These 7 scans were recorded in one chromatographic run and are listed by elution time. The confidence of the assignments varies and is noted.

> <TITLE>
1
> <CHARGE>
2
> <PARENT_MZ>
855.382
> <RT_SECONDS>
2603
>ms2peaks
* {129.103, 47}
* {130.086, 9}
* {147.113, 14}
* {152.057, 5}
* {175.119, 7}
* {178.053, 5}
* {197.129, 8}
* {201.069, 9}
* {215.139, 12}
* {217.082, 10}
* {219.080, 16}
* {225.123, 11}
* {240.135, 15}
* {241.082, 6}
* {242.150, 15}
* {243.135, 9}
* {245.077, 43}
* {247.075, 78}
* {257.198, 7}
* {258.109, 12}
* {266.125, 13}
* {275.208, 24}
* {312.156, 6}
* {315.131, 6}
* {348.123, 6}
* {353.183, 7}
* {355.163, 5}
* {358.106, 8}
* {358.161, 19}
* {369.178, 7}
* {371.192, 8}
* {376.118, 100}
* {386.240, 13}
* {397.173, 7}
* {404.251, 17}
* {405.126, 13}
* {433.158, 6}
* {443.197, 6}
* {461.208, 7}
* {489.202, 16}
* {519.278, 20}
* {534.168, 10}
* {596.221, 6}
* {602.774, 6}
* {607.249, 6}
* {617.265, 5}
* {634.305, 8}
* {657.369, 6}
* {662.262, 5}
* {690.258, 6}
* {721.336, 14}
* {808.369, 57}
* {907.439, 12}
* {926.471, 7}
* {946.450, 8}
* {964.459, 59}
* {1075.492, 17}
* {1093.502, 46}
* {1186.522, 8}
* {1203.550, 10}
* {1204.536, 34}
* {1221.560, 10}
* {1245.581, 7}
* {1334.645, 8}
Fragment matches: 175.119 = y1 +R, 1093.502 = y9, 1221.560 = y10 +Q, 1334.645 = y11 +L, 245.077 = b2 +DE, 376.118 = b3 +M, 489.202 = b4 +L, 617.265 = b5 +Q, 1075.492 = y9-H2O, 1203.550 = y10-H2O, 1204.536 = y10-NH3, 602.774 = y10-NH3(2+), 358.106 = b3-H2O, 217.082 = a2, 348.123 = a3, 461.208 = a4
Assignment: DEMLQAE[Methyl]NETMQTR
Match probability: 20%
Alternatives: DEMLQAENE[Methyl]TMQTR 20%; another sequence or form 60%
The site of the modification is ambiguous.

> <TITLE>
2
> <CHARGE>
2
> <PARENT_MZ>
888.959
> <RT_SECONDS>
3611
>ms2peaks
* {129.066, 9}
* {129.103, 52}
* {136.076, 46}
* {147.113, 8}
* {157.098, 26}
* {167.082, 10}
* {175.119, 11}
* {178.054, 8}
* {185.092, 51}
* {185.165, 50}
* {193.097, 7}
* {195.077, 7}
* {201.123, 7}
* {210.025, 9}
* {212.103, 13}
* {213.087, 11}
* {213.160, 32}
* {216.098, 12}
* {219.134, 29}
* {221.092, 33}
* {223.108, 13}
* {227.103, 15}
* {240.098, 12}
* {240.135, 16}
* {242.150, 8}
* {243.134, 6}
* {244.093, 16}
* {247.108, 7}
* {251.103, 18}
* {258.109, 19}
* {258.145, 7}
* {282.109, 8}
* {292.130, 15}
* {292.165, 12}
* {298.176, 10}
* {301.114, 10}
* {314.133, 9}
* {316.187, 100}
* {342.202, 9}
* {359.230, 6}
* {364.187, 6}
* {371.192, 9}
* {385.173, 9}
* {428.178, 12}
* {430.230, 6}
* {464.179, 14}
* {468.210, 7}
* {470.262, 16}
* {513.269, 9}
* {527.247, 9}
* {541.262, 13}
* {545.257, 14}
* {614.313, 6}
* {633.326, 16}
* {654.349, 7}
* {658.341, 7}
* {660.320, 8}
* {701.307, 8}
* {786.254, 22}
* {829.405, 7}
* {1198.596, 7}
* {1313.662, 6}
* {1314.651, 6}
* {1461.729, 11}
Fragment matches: 219.134 = y2 +SL, 316.187 = y3 +P, 430.230 = y4 +N, 213.160 = b2 +VI, 342.202 = b3 +E, 470.262 = b4 +Q, 633.326 = b5 +Y, 1461.729 = b13, 201.123 = y2-H2O, 298.176 = y3-H2O, 513.269 = y5-H2O, 614.313 = y6-H2O, 185.165 = a2, 314.133 = int. PTD, 371.192 = int. IEQ, 385.173 = int. PTDA, 136.076 = Y immonium
Assignment: VIEQYKPTDATTNPSL
Match probability: 90%
Alternatives: none

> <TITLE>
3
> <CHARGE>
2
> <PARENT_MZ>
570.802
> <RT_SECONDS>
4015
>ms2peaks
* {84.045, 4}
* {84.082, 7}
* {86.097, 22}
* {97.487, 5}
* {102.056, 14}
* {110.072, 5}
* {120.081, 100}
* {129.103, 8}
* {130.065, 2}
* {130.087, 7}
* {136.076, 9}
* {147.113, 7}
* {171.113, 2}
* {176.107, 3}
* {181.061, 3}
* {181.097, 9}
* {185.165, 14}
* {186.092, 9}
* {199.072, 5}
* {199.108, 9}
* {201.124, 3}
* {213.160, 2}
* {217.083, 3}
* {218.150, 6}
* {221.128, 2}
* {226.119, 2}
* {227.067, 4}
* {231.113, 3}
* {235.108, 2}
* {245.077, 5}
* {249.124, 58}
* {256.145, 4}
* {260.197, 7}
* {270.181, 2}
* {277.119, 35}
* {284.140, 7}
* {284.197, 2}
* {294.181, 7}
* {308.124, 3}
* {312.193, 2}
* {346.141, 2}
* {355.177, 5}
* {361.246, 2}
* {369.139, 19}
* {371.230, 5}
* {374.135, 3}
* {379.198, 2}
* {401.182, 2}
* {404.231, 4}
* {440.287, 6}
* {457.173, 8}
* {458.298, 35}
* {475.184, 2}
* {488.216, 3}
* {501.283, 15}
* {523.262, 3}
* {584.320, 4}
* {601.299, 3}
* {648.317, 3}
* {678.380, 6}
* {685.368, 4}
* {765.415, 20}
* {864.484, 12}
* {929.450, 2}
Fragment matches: none made
Assignment: no reliable match

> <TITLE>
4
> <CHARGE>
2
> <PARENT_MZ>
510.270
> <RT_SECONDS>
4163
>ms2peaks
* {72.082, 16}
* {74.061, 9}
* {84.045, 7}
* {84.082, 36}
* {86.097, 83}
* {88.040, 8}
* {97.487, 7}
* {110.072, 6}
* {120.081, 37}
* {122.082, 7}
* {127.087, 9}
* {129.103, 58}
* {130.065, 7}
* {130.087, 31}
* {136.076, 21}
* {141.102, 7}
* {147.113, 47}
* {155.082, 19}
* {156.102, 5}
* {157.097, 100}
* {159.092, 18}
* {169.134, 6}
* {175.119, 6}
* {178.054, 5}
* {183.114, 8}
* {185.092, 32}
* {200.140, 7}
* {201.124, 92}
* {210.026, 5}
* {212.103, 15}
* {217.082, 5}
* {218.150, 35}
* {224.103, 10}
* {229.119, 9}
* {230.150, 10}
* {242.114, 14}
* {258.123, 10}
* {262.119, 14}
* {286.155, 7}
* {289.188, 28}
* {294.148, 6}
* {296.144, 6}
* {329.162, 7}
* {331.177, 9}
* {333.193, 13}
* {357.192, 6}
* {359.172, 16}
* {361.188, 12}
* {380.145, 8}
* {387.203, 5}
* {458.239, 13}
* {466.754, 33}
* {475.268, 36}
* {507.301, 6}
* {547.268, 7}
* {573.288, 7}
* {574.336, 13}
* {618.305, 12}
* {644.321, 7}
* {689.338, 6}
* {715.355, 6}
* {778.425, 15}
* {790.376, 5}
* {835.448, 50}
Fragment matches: 147.113 = y1 +K, 218.150 = y2 +A, 289.188 = y3 +A, 475.268 = y4 +W, 574.336 = y5 +V, 778.425 = y7 +GF, 835.448 = y8 +G, 185.092 = b2 +AP[Oxidation], 242.114 = b3 +G, 129.103 = y1-H2O, 130.087 = y1-NH3, 200.140 = y2-H2O, 201.124 = y2-NH3, 458.239 = y4-NH3, 224.103 = b3-H2O, 157.097 = a2, 258.123 = int. WA, 262.119 = int. GGF, 286.155 = int. VW, 329.162 = int. WAA, 357.192 = int. VWA, 361.188 = int. GGFV, 72.082 = V immonium, 84.082 = K-NH3 immonium, 120.081 = F immonium, 159.092 = W immonium
Assignment: AP[Oxidation]GGFVWAAK
Match probability: 50%
Alternatives: another sequence or form 50%

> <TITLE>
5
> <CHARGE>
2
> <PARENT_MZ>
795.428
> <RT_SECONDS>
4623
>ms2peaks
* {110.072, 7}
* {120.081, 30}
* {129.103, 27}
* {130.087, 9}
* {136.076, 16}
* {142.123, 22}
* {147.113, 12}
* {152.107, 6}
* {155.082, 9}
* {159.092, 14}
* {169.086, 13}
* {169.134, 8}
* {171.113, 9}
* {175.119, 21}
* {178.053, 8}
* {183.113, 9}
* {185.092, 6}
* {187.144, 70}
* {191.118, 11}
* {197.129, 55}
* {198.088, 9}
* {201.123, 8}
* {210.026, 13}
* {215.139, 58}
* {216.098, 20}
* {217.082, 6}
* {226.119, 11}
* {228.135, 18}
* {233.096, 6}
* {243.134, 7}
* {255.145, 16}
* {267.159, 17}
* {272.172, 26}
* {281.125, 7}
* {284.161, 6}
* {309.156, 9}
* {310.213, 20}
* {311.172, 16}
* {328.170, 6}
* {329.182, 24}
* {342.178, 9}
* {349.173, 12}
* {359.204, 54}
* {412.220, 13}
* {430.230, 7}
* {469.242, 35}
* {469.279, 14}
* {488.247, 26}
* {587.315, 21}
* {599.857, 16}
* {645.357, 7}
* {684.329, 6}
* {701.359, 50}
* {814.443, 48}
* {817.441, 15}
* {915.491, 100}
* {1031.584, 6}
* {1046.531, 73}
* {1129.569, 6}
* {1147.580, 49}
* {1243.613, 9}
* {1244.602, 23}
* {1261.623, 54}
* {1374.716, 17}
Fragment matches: 175.119 = y1 +R, 272.172 = y2 +P, 359.204 = y3 +S, 488.247 = y4 +E, 587.315 = y5 +V, 701.359 = y6 +N, 814.443 = y7 +L, 915.491 = y8 +T, 1046.531 = y9 +M, 1147.580 = y10 +T, 1261.623 = y11 +N, 1374.716 = y12 +L, 215.139 = b2 +IT, 255.145 = y2-NH3, 342.178 = y3-NH3, 684.329 = y6-NH3, 1129.569 = y10-H2O, 1243.613 = y11-H2O, 1244.602 = y11-NH3, 197.129 = b2-H2O, 310.213 = b3-H2O, 187.144 = a2, 185.092 = int. SP, 198.088 = int. NT-H2O, 216.098 = int. NT, 217.082 = int. ES, 228.135 = int. LN, 233.096 = int. TM, 311.172 = int. TLN-H2O, 329.182 = int. TLN, 430.230 = int. TLNT
Assignment: ITLNTMTLNVESPR picked at isotope +1
Match probability: 99%
Alternatives: none

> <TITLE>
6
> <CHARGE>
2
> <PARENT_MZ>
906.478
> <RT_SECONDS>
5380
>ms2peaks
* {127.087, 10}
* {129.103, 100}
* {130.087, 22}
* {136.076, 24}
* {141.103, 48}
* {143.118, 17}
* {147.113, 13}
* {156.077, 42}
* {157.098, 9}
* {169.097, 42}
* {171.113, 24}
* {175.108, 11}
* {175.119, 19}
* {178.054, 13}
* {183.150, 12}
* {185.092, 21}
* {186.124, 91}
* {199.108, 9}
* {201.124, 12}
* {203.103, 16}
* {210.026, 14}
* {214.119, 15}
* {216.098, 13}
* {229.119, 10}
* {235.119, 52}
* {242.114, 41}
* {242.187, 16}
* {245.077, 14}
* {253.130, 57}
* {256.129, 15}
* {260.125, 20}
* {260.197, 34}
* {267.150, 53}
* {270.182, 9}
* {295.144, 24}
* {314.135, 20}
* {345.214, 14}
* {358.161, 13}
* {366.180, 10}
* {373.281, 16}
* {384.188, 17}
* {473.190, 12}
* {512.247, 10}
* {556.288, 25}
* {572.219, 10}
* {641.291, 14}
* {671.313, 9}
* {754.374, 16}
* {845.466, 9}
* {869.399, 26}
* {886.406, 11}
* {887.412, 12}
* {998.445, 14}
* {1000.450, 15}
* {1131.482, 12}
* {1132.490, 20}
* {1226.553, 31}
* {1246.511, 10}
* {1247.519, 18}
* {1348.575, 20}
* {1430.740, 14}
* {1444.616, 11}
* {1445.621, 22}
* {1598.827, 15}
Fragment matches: 260.197 = y2 +KL, 373.281 = y3 +L, 845.466 = y7, 1430.740 = y12, 1598.827 = y14 +PA, 214.119 = b2 +NV, 242.187 = y2-H2O, 186.124 = a2
Assignment: NVPASQQELDELDLKL
Match probability: 75%
Alternatives: another sequence or form 25%

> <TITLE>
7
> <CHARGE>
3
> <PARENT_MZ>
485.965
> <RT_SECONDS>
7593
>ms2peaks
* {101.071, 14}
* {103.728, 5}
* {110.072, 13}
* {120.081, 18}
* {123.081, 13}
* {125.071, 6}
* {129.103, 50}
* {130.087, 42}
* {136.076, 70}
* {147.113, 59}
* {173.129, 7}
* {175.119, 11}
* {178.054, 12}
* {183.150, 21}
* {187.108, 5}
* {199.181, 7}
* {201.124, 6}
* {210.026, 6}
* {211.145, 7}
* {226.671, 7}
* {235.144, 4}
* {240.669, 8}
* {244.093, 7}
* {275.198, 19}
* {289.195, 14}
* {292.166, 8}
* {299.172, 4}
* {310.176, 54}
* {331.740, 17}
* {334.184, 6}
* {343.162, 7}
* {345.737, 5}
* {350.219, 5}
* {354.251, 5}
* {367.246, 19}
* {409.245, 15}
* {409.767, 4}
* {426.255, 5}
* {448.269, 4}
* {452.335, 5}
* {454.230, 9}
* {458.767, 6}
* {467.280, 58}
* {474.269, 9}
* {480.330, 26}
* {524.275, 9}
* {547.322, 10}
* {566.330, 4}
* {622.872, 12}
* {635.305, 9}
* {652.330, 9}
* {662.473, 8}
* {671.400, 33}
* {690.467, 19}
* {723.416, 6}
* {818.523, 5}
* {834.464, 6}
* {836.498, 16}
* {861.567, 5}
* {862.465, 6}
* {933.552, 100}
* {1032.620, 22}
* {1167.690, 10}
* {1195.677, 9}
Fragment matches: 147.113 = y1 +K, 310.176 = y2 +Y, 409.245 = y3 +V, 524.275 = y4 +D, 652.330 = y5 +Q, 862.465 = y7 +PL, 622.872 = y10(2+) +RLL, 211.145 = b2 +PL, 367.246 = b3 +R, 480.330 = b4 +L, 240.669 = b4(2+), 690.467 = b6 +LP, 345.737 = b6(2+), 129.103 = y1-H2O, 130.087 = y1-NH3, 292.166 = y2-H2O, 635.305 = y5-NH3, 350.219 = b3-NH3, 175.119 = b3-H2O(2+), 183.150 = a2, 452.335 = a4, 662.473 = a6, 244.093 = int. QD, 343.162 = int. QDV, 454.230 = int. PLQD, 101.071 = Q immonium, 136.076 = Y immonium
Assignment: PLRLLPLQDVYK picked at isotope +1
Match probability: 90%
Alternatives: none

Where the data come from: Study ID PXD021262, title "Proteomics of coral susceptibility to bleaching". Recorded for this sample: organism: Montipora capitata; material: coral tissue and skeletal matrix. Digestion: trypsin. Measured on Q Exactive (HCD).